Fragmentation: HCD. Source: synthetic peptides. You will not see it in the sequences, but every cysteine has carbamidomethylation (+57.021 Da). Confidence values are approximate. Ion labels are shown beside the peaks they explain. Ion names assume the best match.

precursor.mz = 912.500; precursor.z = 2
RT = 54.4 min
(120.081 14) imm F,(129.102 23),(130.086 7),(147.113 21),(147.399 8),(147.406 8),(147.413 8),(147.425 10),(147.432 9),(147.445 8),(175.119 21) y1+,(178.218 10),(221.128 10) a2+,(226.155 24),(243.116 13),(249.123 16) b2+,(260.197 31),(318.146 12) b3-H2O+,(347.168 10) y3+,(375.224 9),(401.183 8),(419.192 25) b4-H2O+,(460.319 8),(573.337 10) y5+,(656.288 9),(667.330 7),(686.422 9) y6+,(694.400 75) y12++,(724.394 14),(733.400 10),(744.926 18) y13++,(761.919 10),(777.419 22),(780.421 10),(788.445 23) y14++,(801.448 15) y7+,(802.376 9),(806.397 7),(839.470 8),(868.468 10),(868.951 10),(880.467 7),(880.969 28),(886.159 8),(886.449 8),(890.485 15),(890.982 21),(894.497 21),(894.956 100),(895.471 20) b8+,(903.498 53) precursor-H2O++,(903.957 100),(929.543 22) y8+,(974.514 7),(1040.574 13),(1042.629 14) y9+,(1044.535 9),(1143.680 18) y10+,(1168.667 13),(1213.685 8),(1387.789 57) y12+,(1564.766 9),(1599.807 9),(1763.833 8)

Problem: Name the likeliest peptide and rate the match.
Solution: FTSTPFTLKDILLGDR
ID confidence: 0.99
Close rivals: nothing close

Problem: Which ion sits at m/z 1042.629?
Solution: The annotation at m/z 1042.629 is y9+, which stands for the last 9 residues (LKDILLGDR), charge 1+.

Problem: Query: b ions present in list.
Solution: b2 and b8.

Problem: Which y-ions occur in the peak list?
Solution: y1, y3, y5, y6, y7, y8, y9, y10, y12, y13 and y14.